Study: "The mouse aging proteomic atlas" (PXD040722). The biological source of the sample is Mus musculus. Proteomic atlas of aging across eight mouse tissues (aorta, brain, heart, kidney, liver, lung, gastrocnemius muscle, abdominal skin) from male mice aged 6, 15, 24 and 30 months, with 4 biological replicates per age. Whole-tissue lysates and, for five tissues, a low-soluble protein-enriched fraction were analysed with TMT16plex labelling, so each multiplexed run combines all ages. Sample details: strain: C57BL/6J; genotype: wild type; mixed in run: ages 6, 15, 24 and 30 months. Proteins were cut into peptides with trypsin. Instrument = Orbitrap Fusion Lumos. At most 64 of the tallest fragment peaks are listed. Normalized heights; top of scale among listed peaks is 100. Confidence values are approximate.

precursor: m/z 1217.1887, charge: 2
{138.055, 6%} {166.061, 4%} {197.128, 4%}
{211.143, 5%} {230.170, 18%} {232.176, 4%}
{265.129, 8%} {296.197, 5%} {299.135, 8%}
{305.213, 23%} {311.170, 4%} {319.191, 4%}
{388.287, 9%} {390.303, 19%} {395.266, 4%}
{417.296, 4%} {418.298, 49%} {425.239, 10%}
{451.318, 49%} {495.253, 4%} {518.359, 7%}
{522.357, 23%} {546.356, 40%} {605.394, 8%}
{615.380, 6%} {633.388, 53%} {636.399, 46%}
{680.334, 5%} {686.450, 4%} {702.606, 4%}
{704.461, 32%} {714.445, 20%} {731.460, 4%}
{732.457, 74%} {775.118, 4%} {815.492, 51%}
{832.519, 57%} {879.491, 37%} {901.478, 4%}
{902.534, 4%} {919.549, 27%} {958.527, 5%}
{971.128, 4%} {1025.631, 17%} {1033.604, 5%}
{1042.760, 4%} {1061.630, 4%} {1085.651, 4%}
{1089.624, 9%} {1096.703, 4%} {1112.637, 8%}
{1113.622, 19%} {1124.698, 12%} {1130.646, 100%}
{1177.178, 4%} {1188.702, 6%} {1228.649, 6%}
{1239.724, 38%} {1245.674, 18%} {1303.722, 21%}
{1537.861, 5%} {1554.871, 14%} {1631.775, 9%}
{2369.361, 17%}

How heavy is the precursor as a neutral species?
M = (m/z − 1.00728) × 2 = 2432.363 Da.

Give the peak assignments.
y1 (451.318), y2 (522.357), y3 (636.399), y5 (832.519), y6 (919.549), y8 (1130.646), y9 (1245.674), y12 (1554.871), b1 (418.298), b2 (546.356), b3 (633.388), b4 (732.457), b5 (879.491), b7 (1089.624), b8 (1188.702), b9 (1303.722), y5-NH3 (815.492), y8-H2O (1112.637), y8-NH3 (1113.622), y9-NH3 (1228.649), y12-NH3 (1537.861), b3-H2O (615.380), b4-H2O (714.445), b6-H2O (958.527), b7-CH4SO (1025.631), b8-CH4SO (1124.698), b9-CH4SO (1239.724), a1 (390.303), a2 (518.359), a3 (605.394), a4 (704.461), a7 (1061.630), internal PV (197.128), internal PL (211.143), internal PNS (299.135), internal PVN (311.170), internal PLVD (425.239), internal PNSPV (495.253), cleaved tag (305.213)

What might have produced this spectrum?
(tmtpro)-LQSVM(ox)PLVDPNSPVNAK(tmtpro)
Reliability: very high

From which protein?
Protein furry homolog (Fry, E9Q8I9), residues 884 to 900.

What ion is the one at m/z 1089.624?
The ion b7 gives the peak at m/z 1089.624; it corresponds to the first 7 residues (LQSVMPL), charge 1+.

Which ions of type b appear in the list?
b1, b2, b3, b4, b5, b7, b8 and b9.

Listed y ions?
y1, y2, y3, y5, y6, y8, y9 and y12.